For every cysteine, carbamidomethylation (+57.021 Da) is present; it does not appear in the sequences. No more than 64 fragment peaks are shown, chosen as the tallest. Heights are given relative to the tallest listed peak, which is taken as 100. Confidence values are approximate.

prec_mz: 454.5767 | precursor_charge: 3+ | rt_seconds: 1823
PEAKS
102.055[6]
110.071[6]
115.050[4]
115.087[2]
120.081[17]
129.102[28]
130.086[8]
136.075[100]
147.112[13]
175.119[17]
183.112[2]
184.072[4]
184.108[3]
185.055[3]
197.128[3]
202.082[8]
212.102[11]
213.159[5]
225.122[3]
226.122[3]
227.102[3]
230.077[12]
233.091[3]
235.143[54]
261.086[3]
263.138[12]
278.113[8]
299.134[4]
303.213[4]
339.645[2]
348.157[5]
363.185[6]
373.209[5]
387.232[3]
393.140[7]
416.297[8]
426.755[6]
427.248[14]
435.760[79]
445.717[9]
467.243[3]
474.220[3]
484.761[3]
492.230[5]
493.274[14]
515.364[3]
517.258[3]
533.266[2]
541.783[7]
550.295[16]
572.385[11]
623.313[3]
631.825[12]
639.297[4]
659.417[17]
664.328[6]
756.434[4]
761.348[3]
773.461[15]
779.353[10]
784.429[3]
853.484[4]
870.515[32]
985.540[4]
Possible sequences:
1. VYNDPNSGVIKR 99%
Modifications: none
Molecular formula: C59H96N18O19
Explained intensity: 74%
Cleavages seen: 11 of 11
Protein: Single-stranded DNA-binding protein (AXG93_1390s1230, A0A176W7U1)
Neutral mass: 1360.708 Da
Order not fixed by the main ion series: none
Fragment annotation:
175.119	y_1
303.213	y_2
416.297	y_3
515.364	y_4
572.385	y_5
659.417	y_6
773.461	y_7
387.232	y_7++
870.515	y_8
435.760	y_8++
985.540	y_9
493.274	y_9++
550.295	y_10++
631.825	y_11++
263.138	b_2
756.434	y_7-NH3
853.484	y_8-NH3
426.755	y_8-H2O++
427.248	y_8-NH3++
484.761	y_9-NH3++
541.783	y_10-NH3++
623.313	y_11-NH3++
235.143	a_2
184.072	internal NS-H2O
184.108	internal PN-CO
202.082	internal NS
212.102	internal PN
213.159	internal VI
230.077	internal ND
278.113	internal YN
299.134	internal PNS
393.140	internal YND
136.075	Y immonium

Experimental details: The sample is from Marchantia polymorpha. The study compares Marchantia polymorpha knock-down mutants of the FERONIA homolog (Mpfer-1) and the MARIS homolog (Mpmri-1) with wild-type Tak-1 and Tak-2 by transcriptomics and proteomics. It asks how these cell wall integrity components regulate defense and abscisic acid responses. Conditions of this sample: run type: fraction series; material: thallus with rhizoids; pooled conditions: Tak-1, Tak-2, Mpfer-1, Mpmri-1; extract: strong cation exchange fractionation; fraction: SCX fraction 8. The digest was prepared with trypsin. These are HCD spectra acquired on Q Exactive Plus.